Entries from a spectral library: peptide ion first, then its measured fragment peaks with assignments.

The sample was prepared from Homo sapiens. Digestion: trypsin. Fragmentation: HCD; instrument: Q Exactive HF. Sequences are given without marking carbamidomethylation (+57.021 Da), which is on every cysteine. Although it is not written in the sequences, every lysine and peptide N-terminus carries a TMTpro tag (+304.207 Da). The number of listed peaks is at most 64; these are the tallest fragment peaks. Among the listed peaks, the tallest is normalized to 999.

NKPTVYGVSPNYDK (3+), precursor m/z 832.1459
110.072 , 115
136.076 , 88 <immonium Y>
179.170 , 125
185.092 , 69 <internal SP>
212.103 , 208 <internal PN>
213.286 , 128
230.171 , 176
233.181 , 518
305.215 , 752 <tag ion>
323.225 , 252
388.288 , 329
412.286 , 128
419.258 , 237 <b1>
426.284 , 316 <b2(2+)>
451.321 , 999 <y1>
470.757 , 168 <y5(2+)>
511.336 , 98
525.335 , 377 <b4(2+)>
560.871 , 286
566.348 , 486 <y2>
574.869 , 407 <b5(2+)>
642.404 , 103
656.401 , 344 <b6(2+)>
684.911 , 764 <b7(2+)>
690.425 , 184
691.425 , 198
720.448 , 195
729.412 , 391 <y3>
734.447 , 353 <b8(2+)>
768.956 , 86 <b9-18(2+)>
777.962 , 265 <b9(2+)>
779.371 , 72
780.366 , 75
819.493 , 101
823.568 , 98 <a2>
843.455 , 226 <y4>
851.562 , 276 <b2>
940.508 , 872 <y5>
960.601 , 67
987.594 , 105
988.594 , 119
1027.540 , 431 <y6>
1049.658 , 83 <b4>
1120.741 , 66 <a5>
1148.729 , 111 <b5>
1150.657 , 73
1151.654 , 109
1159.135 , 86
1167.147 , 192
1167.644 , 336
1183.632 , 192 <y8>
1208.678 , 76
1306.744 , 72
1307.751 , 121
1346.689 , 141 <y9>
1368.820 , 94 <b7>
1393.770 , 69
1394.780 , 100
1467.884 , 113 <b8>
1554.923 , 70 <b9>
1644.871 , 72
2172.154 , 85
2174.150 , 122
2175.125 , 90
Estimated confidence: high, 99%

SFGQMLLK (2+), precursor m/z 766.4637
110.072 , 79
173.150 , 59
179.170 , 46
183.150 , 65
211.145 , 54
230.171 , 319
232.178 , 43
233.181 , 229
303.263 , 69
304.231 , 45
305.215 , 472 <tag ion>
319.194 , 100
388.289 , 53
390.232 , 52
390.304 , 410
392.247 , 214 <b1>
409.244 , 43
418.299 , 999
451.321 , 645 <y1>
452.285 , 53
505.331 , 53
511.324 , 47 <a2>
539.317 , 62 <b2>
550.390 , 74
552.370 , 44
553.373 , 54
564.405 , 187 <y2>
565.370 , 40
567.371 , 44
596.337 , 50 <b3>
607.411 , 310
610.354 , 67
616.401 , 75
635.407 , 42
677.489 , 123 <y3>
678.442 , 39
706.479 , 168
724.391 , 167 <b4>
725.461 , 44
734.956 , 85
757.970 , 40
791.535 , 40
795.478 , 42
808.531 , 73 <y4>
809.477 , 62
855.435 , 172 <b5>
866.522 , 54
916.618 , 275
959.597 , 40
968.521 , 220 <b6>
1081.598 , 153 <b7>
1114.719 , 327
1140.677 , 68 <y7>
1227.715 , 43
1353.780 , 45
1354.799 , 58
1355.801 , 61
1358.801 , 44
1359.792 , 57
1370.776 , 242
1371.780 , 425
1375.820 , 45
1376.809 , 267
1377.793 , 390
Estimated confidence: high, 99%

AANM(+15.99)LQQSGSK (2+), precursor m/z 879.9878
173.150 , 40
230.171 , 235
233.180 , 85
305.215 , 155 <tag ion>
348.257 , 104 <a1>
376.252 , 388 <b1>
388.288 , 40
419.294 , 29 <a2>
447.289 , 171 <b2>
451.321 , 216 <y1>
533.338 , 82 <a3>
538.353 , 114 <y2>
561.333 , 229 <b3>
595.375 , 238 <y3>
616.376 , 35
644.371 , 135 <b4-64>
682.406 , 323 <y4>
703.444 , 28
708.368 , 115 <b4>
729.458 , 28
757.455 , 124 <b5-64>
777.437 , 35
792.454 , 41 <y5-18>
793.442 , 95 <y5-17>
810.466 , 175 <y5>
812.952 , 99
821.452 , 87 <b5>
838.984 , 37
839.478 , 170
847.990 , 999 <precursor-64(2+)>
871.477 , 64 <precursor-17(2+)>
885.513 , 133 <b6-64>
902.540 , 33
920.518 , 33 <y6-18>
921.503 , 91 <y6-17>
938.525 , 135 <y6>
949.511 , 84 <b6>
1013.573 , 112 <b7-64>
1051.609 , 103 <y7>
1077.574 , 61 <b7>
1100.606 , 48 <b8-64>
1134.644 , 71 <y8-64>
1157.625 , 31 <b9-64>
1164.602 , 37 <b8>
1244.657 , 30 <b10-64>
1248.693 , 62 <y9-64>
1319.724 , 78 <y10-64>
1384.728 , 31
1390.761 , 38
1462.795 , 32
1465.806 , 58
1517.813 , 34
1521.834 , 35
1522.830 , 85
1533.834 , 112
1534.836 , 228
1538.851 , 69
1539.854 , 389
1540.853 , 527
1586.835 , 33
1597.822 , 34
1598.831 , 84
1603.852 , 135
1604.852 , 183
Estimated confidence: high, 99%

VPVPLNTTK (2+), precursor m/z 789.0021
108.619 , 13
169.134 , 24 <internal PV-28>
173.150 , 20
179.170 , 17
183.150 , 32 <internal PL-28>
197.129 , 25 <internal PV>
211.144 , 26 <internal PL>
230.171 , 90
233.181 , 82
248.194 , 17
251.204 , 16
294.182 , 12 <internal PVP>
304.231 , 34
305.215 , 240 <tag ion>
325.188 , 39 <internal PLN>
376.288 , 395 <a1>
388.288 , 33
403.280 , 25
404.283 , 999 <b1>
408.224 , 12
419.258 , 22
426.234 , 15 <internal PLNT>
451.321 , 191 <y1>
457.346 , 13
480.297 , 12 <y6-18(2+)>
489.302 , 62 <y6(2+)>
501.336 , 43 <b2>
535.325 , 14
548.375 , 17
552.369 , 108 <y2>
572.411 , 66 <a3>
582.320 , 23
598.389 , 12
600.405 , 210 <b3>
639.385 , 19
653.417 , 95 <y3>
663.386 , 17
673.389 , 15
695.406 , 31
748.433 , 15
750.432 , 19 <y4-17>
767.459 , 131 <y4>
782.440 , 33
796.490 , 51
810.543 , 15 <b5>
816.461 , 34
822.481 , 29
880.546 , 20 <y5>
883.522 , 23
959.587 , 33 <y6-18>
960.578 , 33 <y6-17>
977.597 , 461 <y6>
1012.583 , 22
1018.602 , 23
1076.664 , 18 <y7>
1155.709 , 15 <y8-18>
1156.698 , 25 <y8-17>
1173.720 , 291 <y8>
1415.868 , 58
1416.870 , 71
1417.823 , 32
1420.764 , 14
1421.873 , 48
1422.864 , 67
Estimated confidence: high, 99%

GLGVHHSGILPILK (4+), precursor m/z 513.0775
110.072 , 391 <immonium H>
116.071 , 20
183.150 , 285 <internal LP-28>
211.144 , 113 <internal LP>
225.098 , 35 <internal HS>
230.171 , 69
233.181 , 33
239.139 , 20
264.109 , 17 <internal HSG-18>
275.126 , 21 <internal HH>
282.120 , 46 <internal HSG>
282.706 , 44 <y2(2+)>
305.215 , 69 <tag ion>
307.202 , 87
349.199 , 18
350.533 , 18 <b8(3+)>
356.228 , 21
362.236 , 21 <b1>
367.209 , 43
378.895 , 104
384.738 , 67 <b5(2+)>
387.774 , 34 <y4(2+)>
388.290 , 33
395.204 , 52 <internal HSGI>
439.271 , 69
442.274 , 24
450.318 , 32
451.321 , 999 <y1>
453.268 , 190 <b6(2+)>
473.782 , 18
475.321 , 29 <b2>
482.786 , 30
487.779 , 59 <b7-18(2+)>
496.784 , 207 <b7(2+)>
508.289 , 40
510.290 , 18
516.290 , 258 <b8-18(2+)>
524.799 , 29
525.295 , 739 <b8(2+)>
532.342 , 70 <b3>
533.808 , 46
550.388 , 17
551.393 , 19
558.835 , 84
563.403 , 34
564.405 , 857 <y2>
567.840 , 541
572.832 , 70 <b9-18(2+)>
581.342 , 47
581.837 , 845 <b9(2+)>
603.416 , 45 <a4>
624.382 , 85
629.374 , 55 <b10-18(2+)>
631.411 , 183 <b4>
638.379 , 472 <b10(2+)>
677.490 , 98 <y3>
686.906 , 28 <b11(2+)>
740.475 , 61 <a5>
743.449 , 16 <b12(2+)>
743.948 , 20 <b12(2+) 13C>
750.460 , 21 <b5-18>
768.470 , 295 <b5>
774.542 , 65 <y4>
1121.633 , 18
Estimated confidence: high, 99%

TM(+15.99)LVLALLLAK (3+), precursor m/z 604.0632
101.233 , 13
105.506 , 13
157.134 , 63 <internal LA-28>
166.335 , 14
185.129 , 74 <internal LA>
185.165 , 27 <internal LV-28>
199.181 , 73 <internal LL-28>
208.747 , 13
213.160 , 19 <internal LV>
227.176 , 65 <internal LL>
230.171 , 50
232.178 , 28
233.181 , 52
235.578 , 13
268.147 , 36
277.153 , 70
298.213 , 47 <internal LAL>
303.256 , 14
303.274 , 40
305.215 , 51 <tag ion>
306.888 , 13
319.698 , 15
333.695 , 141
369.232 , 265
382.728 , 23
383.229 , 999
388.289 , 31
406.264 , 34 <b1>
418.300 , 16
439.771 , 670
446.584 , 14
450.319 , 14
451.321 , 697 <y1>
461.305 , 16
475.290 , 375
489.300 , 16 <b2-64>
504.345 , 14 <y2-18>
521.355 , 28
522.358 , 965 <y2>
531.834 , 16
532.338 , 17
553.299 , 225 <b2>
602.384 , 37 <b3-64>
617.432 , 15 <y3-18>
634.443 , 18
635.443 , 498 <y3>
635.503 , 16
638.391 , 24 <a3>
666.318 , 23
666.383 , 521 <b3>
701.454 , 51 <b4-64>
704.535 , 13
737.458 , 22 <a4>
748.526 , 136 <y4>
765.452 , 724 <b4>
765.534 , 21
814.535 , 33 <b5-64>
878.536 , 164 <b5>
885.576 , 68 <b6-64>
948.569 , 14
949.574 , 436 <b6>
998.661 , 30 <b7-64>
1062.655 , 94 <b7>
1540.960 , 14
Estimated confidence: high, 99%